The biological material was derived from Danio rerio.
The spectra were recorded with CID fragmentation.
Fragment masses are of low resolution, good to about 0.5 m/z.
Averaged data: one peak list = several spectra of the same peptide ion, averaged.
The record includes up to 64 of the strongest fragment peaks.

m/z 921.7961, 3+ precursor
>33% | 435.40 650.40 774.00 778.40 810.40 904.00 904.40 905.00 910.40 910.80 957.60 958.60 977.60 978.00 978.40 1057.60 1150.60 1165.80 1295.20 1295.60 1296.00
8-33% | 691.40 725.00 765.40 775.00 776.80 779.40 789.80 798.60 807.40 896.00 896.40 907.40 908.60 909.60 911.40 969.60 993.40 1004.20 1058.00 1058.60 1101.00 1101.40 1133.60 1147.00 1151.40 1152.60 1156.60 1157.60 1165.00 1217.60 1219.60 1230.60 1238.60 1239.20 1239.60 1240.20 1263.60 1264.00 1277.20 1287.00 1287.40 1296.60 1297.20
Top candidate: GHISTSQVFPYPSVLNEEQSQFLR
Match confidence: 99%
Calculated monoisotopic mass: 2762.3664 Da
Explained intensity: 42%
Fragment assignments: 435.40 [y(3)]; 650.40 [y(5)]; 774.00 [y(13)++]; 778.40 [y(6)]; 798.60 [b(15)-H2O++]; 807.40 [b(15)++]; 810.40 [b(8)]; 904.40 [y(15)++]; 907.40 [y(7)]; 957.60 [b(9)]; 958.60 [b(9) isotope]; 977.60 [y(16)++]; 993.40 [b(18)++]; 1057.60 [b(19)++]; 1101.40 [b(20)++]; 1133.60 [y(9)-NH3]; 1150.60 [y(9)]; 1151.40 [y(9) isotope]; 1165.00 [b(21)++]; 1217.60 [b(11)]; 1238.60 [b(22)++]; 1263.60 [y(10)]; 1295.60 [b(23)++]